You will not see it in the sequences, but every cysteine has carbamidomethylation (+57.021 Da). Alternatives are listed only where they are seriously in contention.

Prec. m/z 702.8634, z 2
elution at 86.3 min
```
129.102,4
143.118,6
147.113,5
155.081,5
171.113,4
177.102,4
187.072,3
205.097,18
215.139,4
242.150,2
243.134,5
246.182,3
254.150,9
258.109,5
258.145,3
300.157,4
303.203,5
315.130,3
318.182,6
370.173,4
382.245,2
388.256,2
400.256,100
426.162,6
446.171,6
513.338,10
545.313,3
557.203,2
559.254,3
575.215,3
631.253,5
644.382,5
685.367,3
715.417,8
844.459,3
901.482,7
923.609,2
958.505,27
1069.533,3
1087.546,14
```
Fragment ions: y1 +K 147.113, y2 +V 246.182, y3 +G 303.203, y4 +P 400.256, y5 +I 513.338, y6 +M 644.382, y7 +A 715.417, y8 +E 844.459, y9 +G 901.482, y10 +G 958.505, y11 +E 1087.546, b2 +FG 205.097, b3 +L 318.182, y1-18 129.102, y4-18 382.245, y11-18 1069.533, a2 177.102, int. GL-28 143.118, int. PG 155.081, int. GL 171.113, int. EG 187.072, int. LE-28 215.139, int. LE 243.134, int. PGV 254.150, int. GEA 258.109, int. GLE 300.157, int. GGEA 315.130
Plausible peptides:
* FGLEGGEAMIPGVK, probability 0.99
Mods: none; Mass error: +0.3 ppm; Bonds covered: 12 of 13; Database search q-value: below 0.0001; Neutral mass: 1403.712 Da

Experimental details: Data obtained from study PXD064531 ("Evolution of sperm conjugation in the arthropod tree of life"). The sample: organism: Cuerna striata; material: spermatostyles (pooled from several males); extract: SDS-PAGE gel slice, in-gel tryptic digest; fraction: gel slice 2. The proteins underwent trypsin digestion. Run on Orbitrap Fusion Lumos.